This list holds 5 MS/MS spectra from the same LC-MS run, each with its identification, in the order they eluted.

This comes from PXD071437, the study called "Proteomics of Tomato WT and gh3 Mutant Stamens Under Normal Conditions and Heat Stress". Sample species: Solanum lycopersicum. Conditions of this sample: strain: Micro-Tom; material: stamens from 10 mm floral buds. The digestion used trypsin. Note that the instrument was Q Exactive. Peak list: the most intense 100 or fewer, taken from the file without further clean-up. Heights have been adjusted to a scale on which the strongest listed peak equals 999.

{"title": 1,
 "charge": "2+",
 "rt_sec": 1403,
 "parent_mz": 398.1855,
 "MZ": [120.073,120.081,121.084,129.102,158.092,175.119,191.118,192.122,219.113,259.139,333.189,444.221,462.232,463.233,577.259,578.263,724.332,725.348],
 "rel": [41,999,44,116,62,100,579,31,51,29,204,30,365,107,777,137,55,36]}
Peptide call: AFDEGTR
Probability correct: 0.99
Share of listed intensity explained: 95% | Cleavages seen: 5 of 6 | Protein match: 60S ribosomal protein L27 (LOC101251893, A0A3Q7GZ83) | Protein positions: 28-34 | Order not shown by the fragments: G5-T6
Matched peaks:
  175.119 y1
  333.189 y3
  462.232 y4
  577.259 y5
  724.332 y6
  219.113 b2
  158.092 y1-NH3
  259.139 y2-NH3
  444.221 y4-H2O
  191.118 a2
  120.081 immonium F
  121.084 immonium F iso1
  192.122 a2 iso1
  463.233 y4 iso1
  578.263 y5 iso1

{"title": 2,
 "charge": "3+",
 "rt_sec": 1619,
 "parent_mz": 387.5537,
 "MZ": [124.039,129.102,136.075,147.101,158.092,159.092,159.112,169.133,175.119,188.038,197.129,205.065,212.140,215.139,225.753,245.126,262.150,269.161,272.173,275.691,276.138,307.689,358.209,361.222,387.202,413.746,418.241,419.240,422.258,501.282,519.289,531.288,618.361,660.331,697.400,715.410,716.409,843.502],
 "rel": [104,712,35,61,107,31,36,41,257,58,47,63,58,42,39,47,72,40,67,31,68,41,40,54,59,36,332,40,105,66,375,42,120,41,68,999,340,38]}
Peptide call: LGM(+15.99)KPVTGVSR
Probability correct: 0.99
Share of listed intensity explained: 69% | Cleavages seen: 8 of 10 | Protein match: NAC-A/B domain-containing protein (A0A3Q7FMF3) | Protein positions: 181-191 | Order not shown by the fragments: L1-M3
Matched peaks:
  175.119 y1
  262.150 y2
  361.222 y3
  418.241 y4
  519.289 y5
  618.361 y6
  715.410 y7
  358.209 y7^2
  843.502 y8
  422.258 y8^2
  158.092 y1-NH3
  245.126 y2-NH3
  501.282 y5-H2O
  697.400 y7-H2O
  413.746 y8-NH3^2
  169.133 internal PV-CO
  197.129 internal PV
  205.065 internal GM(+15.99)
  276.138 internal M(+15.99)K
  419.240 y4 iso1
  716.409 y7 iso1

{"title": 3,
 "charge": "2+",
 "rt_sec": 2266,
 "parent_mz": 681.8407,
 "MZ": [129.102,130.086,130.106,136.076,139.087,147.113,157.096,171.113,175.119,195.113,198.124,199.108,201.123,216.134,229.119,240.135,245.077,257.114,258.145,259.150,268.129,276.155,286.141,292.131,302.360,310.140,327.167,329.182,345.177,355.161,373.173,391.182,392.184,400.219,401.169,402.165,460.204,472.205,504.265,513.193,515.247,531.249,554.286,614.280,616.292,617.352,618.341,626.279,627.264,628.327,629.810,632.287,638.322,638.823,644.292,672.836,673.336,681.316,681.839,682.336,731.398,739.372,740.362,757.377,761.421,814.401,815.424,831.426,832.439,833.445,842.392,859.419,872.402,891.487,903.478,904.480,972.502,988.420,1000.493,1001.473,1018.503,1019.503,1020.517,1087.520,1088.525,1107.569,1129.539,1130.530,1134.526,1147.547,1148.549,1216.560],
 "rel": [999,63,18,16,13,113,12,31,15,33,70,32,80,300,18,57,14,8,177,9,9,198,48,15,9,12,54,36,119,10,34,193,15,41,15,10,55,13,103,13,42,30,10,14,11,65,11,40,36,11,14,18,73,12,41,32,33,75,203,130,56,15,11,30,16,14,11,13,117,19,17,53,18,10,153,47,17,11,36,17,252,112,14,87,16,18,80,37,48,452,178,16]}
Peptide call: SKEDATNLIDEK
Probability correct: 0.99
Share of listed intensity explained: 85% | Cleavages seen: 11 of 11 | Protein match: Protein disulfide-isomerase (A0A3Q7HIP9) | Protein positions: 979-990 | Order not shown by the fragments: none
Matched peaks:
  147.113 y1
  276.155 y2
  391.182 y3
  504.265 y4
  617.352 y5
  731.398 y6
  832.439 y7
  903.478 y8
  1018.503 y9
  1147.547 y10
  638.322 y11^2
  216.134 b2
  345.177 b3
  460.204 b4
  632.287 b6
  859.419 b8
  972.502 b9
  1087.520 b10
  1216.560 b11
  129.102 y1-H2O
  130.086 y1-NH3
  258.145 y2-H2O
  373.173 y3-H2O
  815.424 y7-NH3
  1000.493 y9-H2O
  1001.473 y9-NH3
  1129.539 y10-H2O
  629.810 y11-NH3^2
  198.124 b2-H2O
  199.108 b2-NH3
  327.167 b3-H2O
  614.280 b6-H2O
  842.392 b8-NH3
  831.426 a8
  672.836 precursor-H2O^2
  673.336 precursor-NH3^2
  681.839 precursor^2
  201.123 internal ID-CO
  229.119 internal ID
  245.077 internal ED
  329.182 internal TNL
  400.219 internal ATNL
  402.165 internal DATN
  130.106 y1-H2O iso1
  259.150 y2-H2O iso1
  392.184 y3 iso1
  638.823 y11^2 iso1
  682.336 precursor^2 iso1
  833.445 y7 iso1
  904.480 y8 iso1
  1019.503 y9 iso1
  1088.525 b10 iso1
  1148.549 y10 iso1

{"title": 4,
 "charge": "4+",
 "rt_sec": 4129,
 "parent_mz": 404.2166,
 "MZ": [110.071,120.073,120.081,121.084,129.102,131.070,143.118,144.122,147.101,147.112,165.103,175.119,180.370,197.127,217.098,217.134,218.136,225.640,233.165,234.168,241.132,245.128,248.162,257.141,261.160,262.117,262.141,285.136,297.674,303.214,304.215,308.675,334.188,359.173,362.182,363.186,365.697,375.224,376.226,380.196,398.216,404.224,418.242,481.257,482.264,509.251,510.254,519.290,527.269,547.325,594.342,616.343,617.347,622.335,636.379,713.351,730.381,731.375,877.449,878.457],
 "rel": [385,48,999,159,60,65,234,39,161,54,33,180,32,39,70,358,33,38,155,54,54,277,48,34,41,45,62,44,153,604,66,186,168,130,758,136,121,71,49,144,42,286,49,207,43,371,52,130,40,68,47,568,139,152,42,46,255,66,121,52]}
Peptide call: EIHFLPFNPTDKR
Probability correct: 0.99
Share of listed intensity explained: 75% | Cleavages seen: 9 of 12 | Order not shown by the fragments: E1-H3, L5-P6
Matched peaks:
  175.119 y1
  303.214 y2
  418.242 y3
  519.290 y4
  616.343 y5
  308.675 y5^2
  730.381 y6
  365.697 y6^2
  877.449 y7
  380.196 b3
  527.269 b4
  713.351 y6-NH3
  362.182 b3-H2O
  509.251 b4-H2O
  622.335 b5-H2O
  217.134 internal PF-CO
  233.165 internal FL-CO
  245.128 internal PF
  257.141 internal HF-CO
  261.160 internal FL
  262.117 internal FN
  285.136 internal HF
  359.173 internal PFN
  110.071 immonium H
  120.081 immonium F
  121.084 immonium F iso1
  218.136 internal PF-CO iso1
  234.168 internal FL-CO iso1
  304.215 y2 iso1
  363.186 b3-H2O iso1
  510.254 b4-H2O iso1
  617.347 y5 iso1
  878.457 y7 iso1

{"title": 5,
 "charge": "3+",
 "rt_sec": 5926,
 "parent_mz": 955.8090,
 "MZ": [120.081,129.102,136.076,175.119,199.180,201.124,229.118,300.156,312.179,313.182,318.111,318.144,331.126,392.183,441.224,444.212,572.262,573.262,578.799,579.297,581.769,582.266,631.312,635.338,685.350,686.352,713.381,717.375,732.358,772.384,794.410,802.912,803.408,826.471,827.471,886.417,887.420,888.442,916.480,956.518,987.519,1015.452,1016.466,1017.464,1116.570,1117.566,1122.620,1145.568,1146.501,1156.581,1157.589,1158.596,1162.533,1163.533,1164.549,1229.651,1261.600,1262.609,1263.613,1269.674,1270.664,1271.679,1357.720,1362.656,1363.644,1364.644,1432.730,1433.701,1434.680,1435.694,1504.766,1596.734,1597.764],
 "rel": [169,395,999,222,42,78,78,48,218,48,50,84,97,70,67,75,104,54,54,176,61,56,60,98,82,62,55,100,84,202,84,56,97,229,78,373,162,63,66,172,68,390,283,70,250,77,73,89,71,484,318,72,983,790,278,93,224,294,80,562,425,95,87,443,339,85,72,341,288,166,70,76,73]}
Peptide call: KIGEGDLLTGGDLYATVFENSLMEHR
Probability correct: 0.99
Share of listed intensity explained: 69% | Cleavages seen: 16 of 25 | Order not shown by the fragments: K1-L7, T9-D12
Matched peaks:
  175.119 y1
  312.179 y2
  441.224 y3
  572.262 y4
  685.350 y5
  772.384 y6
  886.417 y7
  1015.452 y8
  1162.533 y9
  581.769 y9^2
  1261.600 y10
  631.312 y10^2
  1362.656 y11
  1433.701 y12
  1596.734 y13
  713.381 b7
  826.471 b8
  1156.581 b12
  578.799 b12^2
  1269.674 b13
  635.338 b13^2
  1432.730 b14
  802.912 b16^2
  794.410 b16-NH3^2
  201.124 internal TV
  229.118 internal DL
  300.156 internal IGE
  331.126 internal ENS
  392.183 internal DLY
  444.212 internal ENSL
  120.081 immonium F
  136.076 immonium Y
  313.182 y2 iso1
  573.262 y4 iso1
  582.266 y9^2 iso1
  686.352 y5 iso1
  803.408 b16^2 iso1
  827.471 b8 iso1
  887.420 y7 iso1
  1157.589 b12 iso1
  1158.596 b12 iso2
  1163.533 y9 iso1
  1262.609 y10 iso1
  1263.613 y10 iso2